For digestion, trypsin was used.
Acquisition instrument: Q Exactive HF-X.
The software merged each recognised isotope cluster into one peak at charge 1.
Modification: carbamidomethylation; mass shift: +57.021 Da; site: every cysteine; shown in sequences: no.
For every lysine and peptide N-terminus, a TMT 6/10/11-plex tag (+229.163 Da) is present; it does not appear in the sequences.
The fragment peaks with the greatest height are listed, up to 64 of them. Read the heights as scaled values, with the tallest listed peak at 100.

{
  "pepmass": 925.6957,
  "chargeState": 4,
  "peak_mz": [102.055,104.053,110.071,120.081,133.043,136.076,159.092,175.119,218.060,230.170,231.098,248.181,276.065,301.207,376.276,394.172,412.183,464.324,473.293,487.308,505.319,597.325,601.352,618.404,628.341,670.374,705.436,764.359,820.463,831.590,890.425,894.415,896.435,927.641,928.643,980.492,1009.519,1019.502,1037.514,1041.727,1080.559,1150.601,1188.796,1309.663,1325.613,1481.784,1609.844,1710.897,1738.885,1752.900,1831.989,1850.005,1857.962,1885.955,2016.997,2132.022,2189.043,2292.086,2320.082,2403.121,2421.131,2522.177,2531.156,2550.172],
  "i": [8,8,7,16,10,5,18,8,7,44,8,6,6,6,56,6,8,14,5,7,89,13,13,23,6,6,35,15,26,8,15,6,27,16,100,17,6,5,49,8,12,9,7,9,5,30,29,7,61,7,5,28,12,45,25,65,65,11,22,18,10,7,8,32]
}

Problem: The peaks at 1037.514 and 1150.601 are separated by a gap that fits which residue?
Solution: Measured gap 113.087 versus residue mass 113.084: a match to leucine or isoleucine (L/I).

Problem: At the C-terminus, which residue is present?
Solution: Lysine (K)

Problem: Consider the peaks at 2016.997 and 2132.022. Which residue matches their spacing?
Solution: Observed 115.025, residue mass 115.027, matched to aspartate (D).

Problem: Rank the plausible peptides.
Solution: AATQCEFSKQEFMDGMTELGCDSIEK
Confidence in the match: confident, 99%

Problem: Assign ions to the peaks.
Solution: E immonium 102.055 | M immonium 104.053 | F immonium 120.081 | C(cam) immonium 133.043 | int GC 218.060 | tag ion 230.170 | int TE 231.098 | int CD 276.065 | b1+ 301.207 | y1+ 376.276 | b3+ 473.293 | y2-H2O+ 487.308 | y2+ 505.319 | b4+ 601.352 | y3+ 618.404 | y4+ 705.436 | y5+ 820.463 | b6+ 890.425 | y6+ 980.492 | y7+ 1037.514 | y8+ 1150.601 | b9+ 1481.784 | b10+ 1609.844 | a11+ 1710.897 | b11+ 1738.885 | a12+ 1857.962 | b12+ 1885.955 | b13+ 2016.997 | b14+ 2132.022 | b15+ 2189.043 | a16+ 2292.086 | b16+ 2320.082 | b17-H2O+ 2403.121 | b17+ 2421.131 | a18+ 2522.177 | b18+ 2550.172

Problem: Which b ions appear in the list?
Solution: b1, b3, b4, b6, b9, b10, b11, b12, b13, b14, b15, b16, b17 and b18.

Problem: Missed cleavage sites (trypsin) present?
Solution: 1 skipped, after K9.